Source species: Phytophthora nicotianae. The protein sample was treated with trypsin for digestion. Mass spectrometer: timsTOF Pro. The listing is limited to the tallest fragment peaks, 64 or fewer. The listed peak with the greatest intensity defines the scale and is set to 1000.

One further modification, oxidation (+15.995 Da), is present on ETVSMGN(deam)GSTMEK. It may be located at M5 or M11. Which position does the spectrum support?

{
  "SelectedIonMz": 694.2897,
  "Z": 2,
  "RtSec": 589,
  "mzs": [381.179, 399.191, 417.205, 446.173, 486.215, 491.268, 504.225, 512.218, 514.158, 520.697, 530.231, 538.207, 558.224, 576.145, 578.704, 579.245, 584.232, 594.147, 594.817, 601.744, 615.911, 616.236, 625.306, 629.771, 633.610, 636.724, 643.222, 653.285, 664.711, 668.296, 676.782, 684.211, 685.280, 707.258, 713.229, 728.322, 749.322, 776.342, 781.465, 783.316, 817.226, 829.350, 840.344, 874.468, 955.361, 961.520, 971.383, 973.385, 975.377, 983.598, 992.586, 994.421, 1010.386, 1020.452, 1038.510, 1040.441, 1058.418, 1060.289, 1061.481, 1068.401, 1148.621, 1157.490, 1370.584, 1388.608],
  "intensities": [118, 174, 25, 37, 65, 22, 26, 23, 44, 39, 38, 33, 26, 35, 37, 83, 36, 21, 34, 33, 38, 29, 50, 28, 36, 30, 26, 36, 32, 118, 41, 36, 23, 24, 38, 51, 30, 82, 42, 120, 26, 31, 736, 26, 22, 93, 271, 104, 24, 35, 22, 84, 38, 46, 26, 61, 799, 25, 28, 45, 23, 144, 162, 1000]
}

The site that agrees with y6 at 668.296, y7 at 783.316 and y8 at 840.344 is M11 and not M5. The modified residue is M11: ETVSMGN(deam)GSTM(ox)EK.

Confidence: 99%
Marked peaks:
ion	m/z
b4-18	399.191
b4	417.205
b5-18	530.231
y11(2+)	579.245
y12(2+)	629.771
y6	668.296
precursor-18(2+)	685.280
y8-64	776.342
y7	783.316
y8	840.344
y9	971.383
y10-64	994.421
y10	1058.418
y11	1157.490